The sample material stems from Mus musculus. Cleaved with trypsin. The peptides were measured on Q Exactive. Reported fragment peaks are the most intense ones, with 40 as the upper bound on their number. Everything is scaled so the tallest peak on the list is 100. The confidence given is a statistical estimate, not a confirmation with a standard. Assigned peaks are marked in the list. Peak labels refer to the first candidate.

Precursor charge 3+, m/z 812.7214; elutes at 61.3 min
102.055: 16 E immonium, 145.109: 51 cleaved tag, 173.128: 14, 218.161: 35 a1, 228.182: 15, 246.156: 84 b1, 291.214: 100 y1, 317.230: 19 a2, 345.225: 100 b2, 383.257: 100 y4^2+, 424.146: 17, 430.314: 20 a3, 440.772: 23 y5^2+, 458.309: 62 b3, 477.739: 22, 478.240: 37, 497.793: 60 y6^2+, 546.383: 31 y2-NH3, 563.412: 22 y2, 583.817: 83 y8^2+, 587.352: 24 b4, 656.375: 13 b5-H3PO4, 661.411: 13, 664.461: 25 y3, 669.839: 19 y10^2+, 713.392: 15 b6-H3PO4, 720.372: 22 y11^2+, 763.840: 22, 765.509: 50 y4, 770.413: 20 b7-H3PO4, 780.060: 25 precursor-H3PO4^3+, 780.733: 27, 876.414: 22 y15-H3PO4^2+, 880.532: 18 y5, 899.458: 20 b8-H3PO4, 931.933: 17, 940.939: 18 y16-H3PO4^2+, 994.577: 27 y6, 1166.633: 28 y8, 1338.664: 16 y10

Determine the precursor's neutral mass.
The expression (m/z − 1.00728) × 3 evaluates to 2435.142 Da.

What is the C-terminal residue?
Lysine, K.

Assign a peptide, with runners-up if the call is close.
(+144.10)-TVLES(+79.97)GGETGDGDNDTTK(+144.10)K(+144.10), 99%

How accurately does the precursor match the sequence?
m/z calculated: 812.7216. Resulting error: -0.3 ppm.

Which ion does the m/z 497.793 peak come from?
m/z 497.793: y6^2+, the last 6 residues (NDTTKK), charge 2+.

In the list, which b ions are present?
b1, b2, b3 and b4.

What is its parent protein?
H/ACA ribonucleoprotein complex subunit DKC1 (Dkc1, Q9ESX5), residues 477 to 495.